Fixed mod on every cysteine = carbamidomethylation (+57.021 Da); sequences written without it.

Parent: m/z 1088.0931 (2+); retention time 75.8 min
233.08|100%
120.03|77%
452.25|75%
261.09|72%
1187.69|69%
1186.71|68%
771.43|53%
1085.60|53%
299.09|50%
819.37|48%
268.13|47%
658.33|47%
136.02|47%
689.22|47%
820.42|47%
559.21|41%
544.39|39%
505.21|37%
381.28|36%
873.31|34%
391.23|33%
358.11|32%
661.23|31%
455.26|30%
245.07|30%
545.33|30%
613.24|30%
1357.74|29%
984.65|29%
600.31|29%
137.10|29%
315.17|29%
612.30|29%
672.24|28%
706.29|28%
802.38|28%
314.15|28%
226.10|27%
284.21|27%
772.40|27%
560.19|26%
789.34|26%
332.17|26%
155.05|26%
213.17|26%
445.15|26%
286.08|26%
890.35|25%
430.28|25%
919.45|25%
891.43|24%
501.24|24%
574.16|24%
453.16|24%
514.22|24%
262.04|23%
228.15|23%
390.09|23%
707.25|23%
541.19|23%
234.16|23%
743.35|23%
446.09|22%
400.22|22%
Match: FLEDSNLAVTTNVLNYILK[Label:13C(6)15N(2)]
Est. probability: 99%
Modified residues: a heavy SILAC label on K19 | Theoretical neutral mass: 2174.1714 Da | From protein: Glucan 1,3-beta-glucosidase I/II (EXG1, P23776) | Position in protein: 195-213 | Order not fixed by the main ion series: F1-L2, S5-N6, N12-V13
Fragment assignments: 136.02 [immonium Y], 155.05 [y1], 233.08 [a2], 261.09 [b2], 268.13 [y2], 381.28 [y3], 390.09 [b3], 505.21 [b4], 544.39 [y4], 574.16 [b5-H2O], 658.33 [y5], 689.22 [b6-NH3], 706.29 [b6], 771.43 [y6], 772.40 [y6 M+1], 802.38 [b7-NH3], 819.37 [b7], 873.31 [b8-NH3], 890.35 [b8], 984.65 [y8], 1085.60 [y9], 1186.71 [y10]

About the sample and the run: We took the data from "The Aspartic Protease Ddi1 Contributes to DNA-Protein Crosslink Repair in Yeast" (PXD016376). Sampled organism(s): Saccharomyces cerevisiae. Sample conditions: material: chromatin fraction. Proteins were subjected to digestion with trypsin. Spectra were recorded on Orbitrap Fusion using HCD fragmentation. Fragment tolerance: 0.5 m/z.